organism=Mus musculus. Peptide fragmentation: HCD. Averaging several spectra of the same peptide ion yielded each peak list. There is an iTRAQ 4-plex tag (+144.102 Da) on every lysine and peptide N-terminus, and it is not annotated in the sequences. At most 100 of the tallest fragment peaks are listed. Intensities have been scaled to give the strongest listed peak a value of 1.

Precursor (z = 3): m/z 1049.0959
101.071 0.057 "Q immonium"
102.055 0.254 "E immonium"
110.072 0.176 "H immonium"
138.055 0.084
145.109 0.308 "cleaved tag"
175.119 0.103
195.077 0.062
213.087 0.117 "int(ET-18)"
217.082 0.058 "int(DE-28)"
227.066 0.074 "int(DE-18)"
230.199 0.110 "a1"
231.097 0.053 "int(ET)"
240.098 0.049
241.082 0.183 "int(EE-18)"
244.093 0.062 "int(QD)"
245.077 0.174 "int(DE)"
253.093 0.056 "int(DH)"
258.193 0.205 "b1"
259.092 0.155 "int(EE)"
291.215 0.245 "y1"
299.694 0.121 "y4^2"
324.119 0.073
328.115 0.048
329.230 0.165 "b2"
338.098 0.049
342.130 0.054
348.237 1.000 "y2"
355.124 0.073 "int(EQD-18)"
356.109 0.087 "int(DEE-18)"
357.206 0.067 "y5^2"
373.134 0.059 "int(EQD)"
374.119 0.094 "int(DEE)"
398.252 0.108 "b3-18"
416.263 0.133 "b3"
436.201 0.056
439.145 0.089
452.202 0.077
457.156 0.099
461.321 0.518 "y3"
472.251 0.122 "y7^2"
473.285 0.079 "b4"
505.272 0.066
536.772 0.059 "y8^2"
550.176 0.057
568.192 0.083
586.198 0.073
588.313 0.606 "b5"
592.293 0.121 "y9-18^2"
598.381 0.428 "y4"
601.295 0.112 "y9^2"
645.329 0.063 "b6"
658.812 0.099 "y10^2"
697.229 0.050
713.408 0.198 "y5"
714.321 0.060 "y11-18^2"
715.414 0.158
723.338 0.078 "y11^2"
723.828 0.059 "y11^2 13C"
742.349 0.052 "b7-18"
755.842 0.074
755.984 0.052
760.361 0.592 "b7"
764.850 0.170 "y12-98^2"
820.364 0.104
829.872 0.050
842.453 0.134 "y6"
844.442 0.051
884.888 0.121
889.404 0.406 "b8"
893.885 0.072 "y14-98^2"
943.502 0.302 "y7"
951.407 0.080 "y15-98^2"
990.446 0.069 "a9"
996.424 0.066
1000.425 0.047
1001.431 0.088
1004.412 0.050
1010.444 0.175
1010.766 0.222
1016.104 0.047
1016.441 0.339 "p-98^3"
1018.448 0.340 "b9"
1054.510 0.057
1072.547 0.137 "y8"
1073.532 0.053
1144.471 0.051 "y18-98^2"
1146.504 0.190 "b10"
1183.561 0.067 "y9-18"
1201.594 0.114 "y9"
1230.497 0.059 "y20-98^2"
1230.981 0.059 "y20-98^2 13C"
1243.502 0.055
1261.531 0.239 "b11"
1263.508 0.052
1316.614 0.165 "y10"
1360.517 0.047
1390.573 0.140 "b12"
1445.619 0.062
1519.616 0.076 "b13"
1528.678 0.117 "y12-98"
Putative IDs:
  LASGDGDEEQDEET[Phospho]EDEETEDHLGK (99%)
Modifications: phosphorylation on T14; Formula: C117[13C]6H190N31[15N]2O61P; Calculated mass: 3144.2660 Da; Protein's organism: Mus musculus; Order not fixed by the main ion series: none